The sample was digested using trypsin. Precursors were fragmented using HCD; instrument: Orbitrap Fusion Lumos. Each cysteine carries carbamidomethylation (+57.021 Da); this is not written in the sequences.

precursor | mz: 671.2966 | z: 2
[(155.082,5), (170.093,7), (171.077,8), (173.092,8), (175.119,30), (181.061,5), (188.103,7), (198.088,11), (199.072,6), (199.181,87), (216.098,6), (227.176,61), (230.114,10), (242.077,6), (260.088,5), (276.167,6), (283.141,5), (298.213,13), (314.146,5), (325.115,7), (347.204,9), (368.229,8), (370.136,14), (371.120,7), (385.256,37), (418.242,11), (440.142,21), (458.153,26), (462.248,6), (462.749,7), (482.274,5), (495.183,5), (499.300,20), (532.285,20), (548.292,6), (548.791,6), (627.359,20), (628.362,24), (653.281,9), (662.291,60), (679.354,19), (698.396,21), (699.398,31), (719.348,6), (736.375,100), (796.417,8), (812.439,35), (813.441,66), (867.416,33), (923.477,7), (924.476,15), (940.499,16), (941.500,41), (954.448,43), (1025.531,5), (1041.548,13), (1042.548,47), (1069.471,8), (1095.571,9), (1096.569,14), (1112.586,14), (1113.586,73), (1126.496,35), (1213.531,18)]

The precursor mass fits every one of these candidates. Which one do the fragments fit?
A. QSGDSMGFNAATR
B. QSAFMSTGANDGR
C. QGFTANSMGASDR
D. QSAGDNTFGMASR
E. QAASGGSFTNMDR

QSGDSMGFNAATR, labeled A. Matched b and y ion counts: 13 for A, 4 for B, 2 for C, 4 for D and 2 for E.

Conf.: 99%
Marked peaks:
175.119,y1+
188.103,a2+
198.088,b2-H2O+
199.072,b2-NH3+
216.098,b2+
242.077,int SGD-H2O
260.088,int SGD
276.167,y2+
347.204,y3+
370.136,b4-H2O+
371.120,b4-NH3+
418.242,y4+
458.153,b5-NH3+
532.285,y5+
662.291,parent-H2O++
679.354,y6+
719.348,y7-NH3+
736.375,y7+
867.416,y8+
954.448,y9+
1069.471,y10+
1126.496,y11+
1213.531,y12+
Probably co-isolated: LLATQNAQNPIR (2+, m/z 669.88): b2+ 227.176, b3+ 298.213, y3+ 385.256, y4+ 499.300, y5+ 627.359, y6+ 698.396, y7+ 812.439, y8+ 940.499, y9+ 1041.548, y10+ 1112.586